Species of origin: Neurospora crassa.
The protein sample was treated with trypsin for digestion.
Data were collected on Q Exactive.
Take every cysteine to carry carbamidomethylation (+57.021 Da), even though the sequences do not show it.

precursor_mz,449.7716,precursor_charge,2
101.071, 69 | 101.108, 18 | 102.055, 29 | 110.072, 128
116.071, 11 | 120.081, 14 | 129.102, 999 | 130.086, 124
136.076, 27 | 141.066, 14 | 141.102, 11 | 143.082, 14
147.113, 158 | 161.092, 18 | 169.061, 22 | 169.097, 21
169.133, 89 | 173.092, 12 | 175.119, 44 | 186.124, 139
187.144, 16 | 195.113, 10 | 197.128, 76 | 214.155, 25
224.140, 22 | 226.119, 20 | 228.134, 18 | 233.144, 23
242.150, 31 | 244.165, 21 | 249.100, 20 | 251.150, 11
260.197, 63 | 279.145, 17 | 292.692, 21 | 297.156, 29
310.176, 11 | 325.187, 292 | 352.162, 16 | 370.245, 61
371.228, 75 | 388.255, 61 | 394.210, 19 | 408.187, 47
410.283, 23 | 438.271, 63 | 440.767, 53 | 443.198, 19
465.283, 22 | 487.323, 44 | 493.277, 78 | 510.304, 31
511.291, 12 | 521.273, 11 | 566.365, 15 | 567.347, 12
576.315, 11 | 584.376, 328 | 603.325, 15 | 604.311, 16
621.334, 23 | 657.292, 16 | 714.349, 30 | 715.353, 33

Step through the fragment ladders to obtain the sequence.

The precursor at m/z 449.7716, charge 2+, has a neutral mass of 897.529 Da.

In the y series, reading runs from the C-terminus and begins at water plus a proton (19.018):
y1 147.113: +128.095 = K
y2 260.197: +113.084 = L/I
y3 388.255: +128.058 = Q
y4 487.323: +99.068 = V
y5 584.376: +97.053 = P
Gap between the last y ion and the whole peptide (MH+): 314.16 = a mass that would fit K + W

So far the sequence reads <gap 314.16>PVQLK, with masses in place of the unread parts. Each L may be isoleucine.

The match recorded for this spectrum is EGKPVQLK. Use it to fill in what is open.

The gap of 314.16 is EGK, calculated 314.159.
The peptide's calculated mass is 897.528 Da.

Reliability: 0.99
Labelled peaks: Q immonium (101.07), K immonium (101.11), a1 (102.06), y1-H2O (129.10), y1-NH3 (130.09), y1 (147.11), b2-H2O (169.06), y4²⁺ (244.17), y2 (260.20), y5²⁺ (292.69), b3-H2O (297.16), PVQ internal (325.19), y3-H2O (370.25), y3-NH3 (371.23), y3 (388.26), b4-H2O (394.21), PVQL internal (438.27), precursor-H2O²⁺ (440.77), y4 (487.32), b5-H2O (493.28), b5 (511.29), y5-NH3 (567.35), y5 (584.38), b6-H2O (621.33)